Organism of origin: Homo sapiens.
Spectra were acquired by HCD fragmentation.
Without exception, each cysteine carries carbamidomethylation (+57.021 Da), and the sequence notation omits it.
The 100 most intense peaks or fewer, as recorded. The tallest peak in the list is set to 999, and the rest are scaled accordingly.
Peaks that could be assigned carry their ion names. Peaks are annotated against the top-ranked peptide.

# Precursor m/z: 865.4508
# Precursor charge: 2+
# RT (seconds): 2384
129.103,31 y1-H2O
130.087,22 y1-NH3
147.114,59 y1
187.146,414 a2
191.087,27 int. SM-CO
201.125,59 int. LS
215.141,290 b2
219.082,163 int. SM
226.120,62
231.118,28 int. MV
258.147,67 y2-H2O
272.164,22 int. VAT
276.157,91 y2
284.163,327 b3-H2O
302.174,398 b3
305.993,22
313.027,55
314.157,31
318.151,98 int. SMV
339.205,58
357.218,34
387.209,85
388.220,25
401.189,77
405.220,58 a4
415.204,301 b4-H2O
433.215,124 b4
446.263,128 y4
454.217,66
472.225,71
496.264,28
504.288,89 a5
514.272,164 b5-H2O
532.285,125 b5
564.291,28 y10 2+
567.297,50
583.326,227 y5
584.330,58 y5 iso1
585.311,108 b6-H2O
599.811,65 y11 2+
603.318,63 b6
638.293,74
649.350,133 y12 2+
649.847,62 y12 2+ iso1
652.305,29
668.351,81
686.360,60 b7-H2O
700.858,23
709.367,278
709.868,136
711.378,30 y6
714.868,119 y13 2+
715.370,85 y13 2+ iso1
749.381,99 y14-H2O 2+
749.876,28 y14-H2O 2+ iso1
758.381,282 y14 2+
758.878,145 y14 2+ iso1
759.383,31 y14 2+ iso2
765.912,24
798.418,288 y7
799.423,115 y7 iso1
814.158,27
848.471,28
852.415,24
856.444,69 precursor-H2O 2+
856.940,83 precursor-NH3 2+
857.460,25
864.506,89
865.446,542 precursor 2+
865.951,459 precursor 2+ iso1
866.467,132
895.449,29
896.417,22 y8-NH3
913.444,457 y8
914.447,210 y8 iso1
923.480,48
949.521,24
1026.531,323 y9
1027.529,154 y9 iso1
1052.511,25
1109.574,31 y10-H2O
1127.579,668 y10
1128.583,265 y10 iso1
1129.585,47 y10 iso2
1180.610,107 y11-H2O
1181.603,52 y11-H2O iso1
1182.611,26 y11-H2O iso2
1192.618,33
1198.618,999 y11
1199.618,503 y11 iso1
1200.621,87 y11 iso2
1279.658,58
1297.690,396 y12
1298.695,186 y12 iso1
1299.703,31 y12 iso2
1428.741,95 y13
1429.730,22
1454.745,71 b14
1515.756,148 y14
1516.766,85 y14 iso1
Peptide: TLSMVATIDSQHGIEK (confident)
Mods: none
Molecular formula: C73H124N20O26S
Monoisotopic mass: 1728.8716 Da
Cleavages seen: 13 of 15
Protein match: von Willebrand factor A domain-containing protein 5A (VWA5A, O00534)
Observed mass: 1728.887 Da
Order not fixed by the main ion series: T1-L2, G13-I14